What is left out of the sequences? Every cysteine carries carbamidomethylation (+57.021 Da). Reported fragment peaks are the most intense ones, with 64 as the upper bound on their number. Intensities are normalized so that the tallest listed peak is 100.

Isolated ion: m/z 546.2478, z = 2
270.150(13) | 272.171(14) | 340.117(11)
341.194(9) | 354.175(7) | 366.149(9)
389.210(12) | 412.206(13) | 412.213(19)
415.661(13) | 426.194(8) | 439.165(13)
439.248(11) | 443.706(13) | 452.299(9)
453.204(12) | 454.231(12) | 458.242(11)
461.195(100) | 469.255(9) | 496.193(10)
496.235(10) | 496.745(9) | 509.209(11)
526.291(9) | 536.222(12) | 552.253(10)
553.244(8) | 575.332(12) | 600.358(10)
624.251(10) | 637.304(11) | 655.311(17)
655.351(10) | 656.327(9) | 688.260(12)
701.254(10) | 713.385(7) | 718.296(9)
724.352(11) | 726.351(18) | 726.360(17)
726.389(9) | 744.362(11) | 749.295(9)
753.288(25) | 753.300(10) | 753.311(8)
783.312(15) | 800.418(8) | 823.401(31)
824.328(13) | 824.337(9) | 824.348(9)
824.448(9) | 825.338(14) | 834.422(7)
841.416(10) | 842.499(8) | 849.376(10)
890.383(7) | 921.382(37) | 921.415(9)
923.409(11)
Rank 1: GLPAEQGS(ph)PR (99%)
Modifications: phosphorylation on S8
Elemental formula: C42H71N14O18P
Calculated monoisotopic mass: 1090.4808 Da
Intensity explained: 37%
Protein: Spectrin beta chain, non-erythrocytic 1 (SPTBN1, Q01082)
Species: Homo sapiens
Termini: one end was not made by the enzyme
Peak assignments: 272.171 = y2; 439.165 = y3; 496.193 = y4; 624.251 = y5; 753.288 = y6; 824.328 = y7; 921.382 = y8; 461.195 = y8++; 341.194 = y3-H3PO4; 655.311 = y6-H3PO4; 726.351 = y7-H3PO4; 823.401 = y8-H3PO4; 412.206 = y8-H3PO4++

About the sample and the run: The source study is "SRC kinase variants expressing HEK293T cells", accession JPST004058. The sample was obtained from Homo sapiens. Sample details: strain: HEK293T; material: cell lysate; extract: TiO2 phosphopeptide enrichment; genotype: GFP only (control). Digested with trypsin.